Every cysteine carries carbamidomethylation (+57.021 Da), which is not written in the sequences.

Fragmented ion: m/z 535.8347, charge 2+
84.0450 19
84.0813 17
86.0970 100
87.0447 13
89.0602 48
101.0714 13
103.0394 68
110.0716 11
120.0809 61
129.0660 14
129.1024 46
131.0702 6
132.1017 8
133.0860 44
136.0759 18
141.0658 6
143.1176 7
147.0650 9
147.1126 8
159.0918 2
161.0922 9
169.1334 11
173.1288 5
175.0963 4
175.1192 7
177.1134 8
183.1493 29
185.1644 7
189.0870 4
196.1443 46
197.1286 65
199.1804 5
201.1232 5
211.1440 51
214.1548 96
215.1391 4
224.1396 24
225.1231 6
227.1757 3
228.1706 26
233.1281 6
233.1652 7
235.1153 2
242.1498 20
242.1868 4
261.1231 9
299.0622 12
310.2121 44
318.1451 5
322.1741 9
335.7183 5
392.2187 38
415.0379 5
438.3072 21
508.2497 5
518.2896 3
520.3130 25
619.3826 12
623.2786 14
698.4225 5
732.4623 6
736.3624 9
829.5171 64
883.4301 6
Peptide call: QLPLVKPYL, probability 99%
PTMs: none | Formula: C53H87N11O12 | Monoisotopic mass: 1069.6536 Da | Error: +1.2 ppm | Share of listed intensity explained: 43% | Backbone bonds with an ion: 6 of 8 | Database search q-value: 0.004 | Measured neutral mass: 1069.655 Da | Residues the ladder does not order: Q1-L2, P7-Y8
Explained peaks: immonium L/I at 86.0970; a2 at 214.1548; y7 at 829.5171; internal-PLV at 310.2121; y3 at 392.2187; y4 at 520.3130; b2-H2O at 224.1396; internal-PLVK at 438.3072; b2 at 242.1498; immonium Q-NH3 at 84.0450; immonium Y at 136.0759; immonium K-NH3 at 84.0813; a1 at 101.0714; y5 at 619.3826; b3-NH3 at 322.1741; y1 at 132.1017; y6 at 732.4623; b2-NH3 at 225.1231; internal-PLVKPY at 698.4225

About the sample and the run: The sample material stems from Mus musculus. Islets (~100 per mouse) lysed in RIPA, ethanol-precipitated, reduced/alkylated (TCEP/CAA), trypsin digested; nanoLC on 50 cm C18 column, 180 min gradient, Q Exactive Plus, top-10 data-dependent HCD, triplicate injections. Experimental condition: strain: NOD; material: pancreatic islets. Proteins were digested with trypsin. Fragment peaks have been charge-reduced to 1+ wherever their charge could be determined.